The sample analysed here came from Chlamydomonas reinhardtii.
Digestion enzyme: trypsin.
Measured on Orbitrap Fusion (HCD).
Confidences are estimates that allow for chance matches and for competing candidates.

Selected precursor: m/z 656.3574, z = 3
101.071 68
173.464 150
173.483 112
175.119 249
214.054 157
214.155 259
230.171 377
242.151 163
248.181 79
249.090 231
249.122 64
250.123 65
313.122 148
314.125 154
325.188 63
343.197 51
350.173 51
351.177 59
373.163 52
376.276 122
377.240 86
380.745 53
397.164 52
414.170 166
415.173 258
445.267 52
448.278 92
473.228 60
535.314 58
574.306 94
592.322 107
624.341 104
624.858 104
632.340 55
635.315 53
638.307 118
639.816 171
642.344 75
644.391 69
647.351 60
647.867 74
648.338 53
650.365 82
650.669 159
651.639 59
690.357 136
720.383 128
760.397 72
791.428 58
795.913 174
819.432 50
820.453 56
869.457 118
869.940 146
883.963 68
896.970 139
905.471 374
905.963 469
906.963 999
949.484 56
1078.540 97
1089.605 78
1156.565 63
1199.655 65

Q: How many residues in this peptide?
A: It contains 14 residues.

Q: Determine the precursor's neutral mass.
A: 1966.050 Da, the result of (m/z minus 1.00728) times 3.

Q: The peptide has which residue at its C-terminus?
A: Arginine, symbol R.

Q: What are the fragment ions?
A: Q immonium at 101.071, y1 at 175.119, intact tag at 230.171, b1 at 377.240, y4++ at 380.745, y5++ at 445.267, b2 at 448.278, b3 at 535.314, b4 at 592.322, y9++ at 624.341, y3-NH3 at 644.391, parent-H2O+++ at 650.365, b5 at 720.383, y12++ at 760.397, b6 at 791.428, y13++ at 795.913, b13++ at 896.970, b8 at 949.484, b9 at 1078.540, y7 at 1089.605

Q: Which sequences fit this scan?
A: (tmt)-FASGQASAEEVK(tmt)ER (confidence 0.99)

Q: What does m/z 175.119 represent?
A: The signal at m/z 175.119 is annotated y1: the last residue (R), charge 1+.

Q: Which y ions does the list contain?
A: y1, y4, y5, y7, y9, y12 and y13.

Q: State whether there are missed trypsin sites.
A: Yes; the enzyme missed 1, after K12.